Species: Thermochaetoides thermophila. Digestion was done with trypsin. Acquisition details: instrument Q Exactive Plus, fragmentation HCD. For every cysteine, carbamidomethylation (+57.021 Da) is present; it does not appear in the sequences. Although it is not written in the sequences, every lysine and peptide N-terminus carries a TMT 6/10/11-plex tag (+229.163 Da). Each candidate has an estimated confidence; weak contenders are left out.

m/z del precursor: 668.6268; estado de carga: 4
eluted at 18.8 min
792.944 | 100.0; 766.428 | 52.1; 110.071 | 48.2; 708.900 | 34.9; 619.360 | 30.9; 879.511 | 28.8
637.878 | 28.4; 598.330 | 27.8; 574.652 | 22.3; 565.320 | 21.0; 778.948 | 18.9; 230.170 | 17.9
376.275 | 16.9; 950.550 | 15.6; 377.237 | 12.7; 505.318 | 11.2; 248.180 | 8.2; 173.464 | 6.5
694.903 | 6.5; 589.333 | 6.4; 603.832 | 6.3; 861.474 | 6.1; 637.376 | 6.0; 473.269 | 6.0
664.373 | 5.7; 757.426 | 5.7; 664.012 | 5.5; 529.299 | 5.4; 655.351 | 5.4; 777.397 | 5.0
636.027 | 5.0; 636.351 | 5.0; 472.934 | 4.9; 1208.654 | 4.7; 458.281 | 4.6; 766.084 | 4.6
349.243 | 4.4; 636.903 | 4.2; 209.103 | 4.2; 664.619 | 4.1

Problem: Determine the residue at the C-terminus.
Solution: Lysine, written K.

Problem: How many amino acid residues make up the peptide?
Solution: Peptide length = 20 residues.

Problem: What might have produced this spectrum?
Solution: FPAPSRPHSPLPAHALFNEK
Confidence: high
Close rivals: none close

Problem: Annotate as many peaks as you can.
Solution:
110.07  H immonium
209.10  internal AH
230.17  intact tag
349.24  a1
376.28  y1
377.24  b1
472.93  b11^3+
473.27  b11^3+ iso1
505.32  y2
574.65  b14^3+
598.33  b15^3+
603.83  b9^2+
619.36  y3
636.03  b16^3+
664.37  precursor-17^4+
664.62  precursor-17^4+ iso1
708.90  b11^2+
757.43  b12^2+
766.08  b19^3+
766.43  y4
792.94  b13^2+
861.47  b14^2+
879.51  y5
950.55  y6

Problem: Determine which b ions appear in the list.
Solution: b1, b9, b11, b12, b13, b14, b15, b16 and b19.

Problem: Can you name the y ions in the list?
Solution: y1, y2, y3, y4, y5 and y6.

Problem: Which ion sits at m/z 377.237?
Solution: m/z: 377.237 | Ion: b1 | Description: the first residue (F), charge 1+

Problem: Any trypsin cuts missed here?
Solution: The peptide contains none.